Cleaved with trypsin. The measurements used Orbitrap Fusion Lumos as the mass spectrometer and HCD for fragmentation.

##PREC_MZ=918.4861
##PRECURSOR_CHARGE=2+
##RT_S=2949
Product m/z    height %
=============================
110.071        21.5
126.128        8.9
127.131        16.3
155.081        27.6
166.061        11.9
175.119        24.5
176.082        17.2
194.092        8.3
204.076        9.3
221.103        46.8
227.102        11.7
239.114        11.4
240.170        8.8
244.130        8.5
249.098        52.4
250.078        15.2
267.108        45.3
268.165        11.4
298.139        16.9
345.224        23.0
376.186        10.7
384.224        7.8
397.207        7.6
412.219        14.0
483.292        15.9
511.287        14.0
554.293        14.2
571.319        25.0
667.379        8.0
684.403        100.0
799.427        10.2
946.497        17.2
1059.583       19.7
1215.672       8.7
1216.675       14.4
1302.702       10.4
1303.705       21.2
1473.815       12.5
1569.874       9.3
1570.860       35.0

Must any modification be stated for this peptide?
Negative.

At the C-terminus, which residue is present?
R, arginine.

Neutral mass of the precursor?
Evaluating 2 × (m/z − 1.00728) gives 1834.958 Da.

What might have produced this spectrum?
EHPGLSGVLFDLPEAVR
Confidence in the match: 99%

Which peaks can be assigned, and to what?
110.071: Imm-H, 155.081: int(PG), 175.119: y1, 227.102: int(PE), 239.114: a2, 244.130: int(SGV), 249.098: b2-18, 267.108: b2, 268.165: int(PGL), 298.139: int(PEA), 345.224: y3, 376.186: int(LFD), 397.207: int(PEAV), 412.219: int(PGLSG), 511.287: int(PGLSGV), 554.293: y5-17, 571.319: y5, 667.379: y6-17, 684.403: y6, 799.427: y7, 946.497: y8, 1059.583: y9, 1215.672: y11, 1302.702: y12, 1569.874: y15

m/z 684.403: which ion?
The peak at m/z 684.403 is assigned to y6, which represents the last 6 residues (LPEAVR), charge 1+.